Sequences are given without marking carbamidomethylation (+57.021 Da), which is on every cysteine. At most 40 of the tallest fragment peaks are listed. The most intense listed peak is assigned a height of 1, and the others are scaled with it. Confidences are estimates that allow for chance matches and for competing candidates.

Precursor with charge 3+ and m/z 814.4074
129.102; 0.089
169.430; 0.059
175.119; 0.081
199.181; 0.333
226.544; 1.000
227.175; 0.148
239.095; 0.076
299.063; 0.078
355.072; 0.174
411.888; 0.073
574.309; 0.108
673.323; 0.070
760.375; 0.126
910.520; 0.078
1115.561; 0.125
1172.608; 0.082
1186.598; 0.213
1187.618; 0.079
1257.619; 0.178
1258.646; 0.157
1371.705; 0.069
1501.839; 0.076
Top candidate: LLSNGDAAEAEIAANLQADHVYR
Assignment confidence: very likely
Modifications: none
Chemical formula: C104H165N31O37
Theoretical neutral mass: 2440.1983 Da
Bond coverage: 6 of 22
Ion assignments:
129.102; 0.089 (none)
169.430; 0.059 (none)
175.119; 0.081 (y1)
199.181; 0.333 (a2)
226.544; 1.000 (none)
227.175; 0.148 (b2)
239.095; 0.076 (none)
299.063; 0.078 (none)
355.072; 0.174 (none)
411.888; 0.073 (none)
574.309; 0.108 (y4)
673.323; 0.070 (none)
760.375; 0.126 (y6)
910.520; 0.078 (none)
1115.561; 0.125 (y9)
1172.608; 0.082 (none)
1186.598; 0.213 (y10)
1187.618; 0.079 (none)
1257.619; 0.178 (none)
1258.646; 0.157 (none)
1371.705; 0.069 (none)
1501.839; 0.076 (none)

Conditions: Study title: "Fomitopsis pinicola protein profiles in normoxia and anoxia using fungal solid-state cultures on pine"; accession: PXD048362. The sample was prepared from Fomitopsis pinicola. Proteins run briefly into SDS-PAGE, excised as a single band, trypsin digested; peptides analysed by LC-MS/MS on an Orbitrap (Q-Exactive HF / Exploris 480). Protease used: trypsin. The experiment used Orbitrap Exploris 480 as its mass spectrometer.